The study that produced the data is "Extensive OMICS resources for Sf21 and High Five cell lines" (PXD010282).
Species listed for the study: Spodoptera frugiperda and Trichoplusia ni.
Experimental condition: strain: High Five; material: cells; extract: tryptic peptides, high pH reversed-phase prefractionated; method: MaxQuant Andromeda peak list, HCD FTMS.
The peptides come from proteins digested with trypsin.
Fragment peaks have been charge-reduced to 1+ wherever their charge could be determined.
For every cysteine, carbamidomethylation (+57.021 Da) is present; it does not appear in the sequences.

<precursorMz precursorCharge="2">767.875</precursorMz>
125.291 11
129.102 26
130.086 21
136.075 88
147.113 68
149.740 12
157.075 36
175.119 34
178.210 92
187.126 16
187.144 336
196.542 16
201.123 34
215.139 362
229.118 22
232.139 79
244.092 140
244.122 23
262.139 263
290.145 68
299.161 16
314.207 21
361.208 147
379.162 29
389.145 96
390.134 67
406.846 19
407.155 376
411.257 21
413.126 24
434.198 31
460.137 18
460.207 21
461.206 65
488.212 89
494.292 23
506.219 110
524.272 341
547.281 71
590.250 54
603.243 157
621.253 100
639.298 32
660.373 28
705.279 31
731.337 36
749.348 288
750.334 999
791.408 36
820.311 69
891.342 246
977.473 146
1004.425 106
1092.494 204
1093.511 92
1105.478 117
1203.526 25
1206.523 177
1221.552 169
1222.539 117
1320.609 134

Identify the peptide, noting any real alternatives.
1. TLVEN[Deamidated]GEMILSDGR (0.99)

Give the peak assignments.
215.139 → b2
187.144 → a2
1092.494 → y10
1221.552 → y11
977.473 → y9
1320.609 → y12
232.139 → y2
547.281 → y5
791.408 → y7
175.119 → y1
434.198 → y4
660.373 → y6
1203.526 → y11-H2O
314.207 → b3

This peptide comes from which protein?
von Willebrand factor A domain-containing protein 8 (LOC118268963, A0A9R0EYY8, Spodoptera frugiperda), residues 841 to 854 (not unique: other genes encoding it, 2).

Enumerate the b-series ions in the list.
b2 and b3.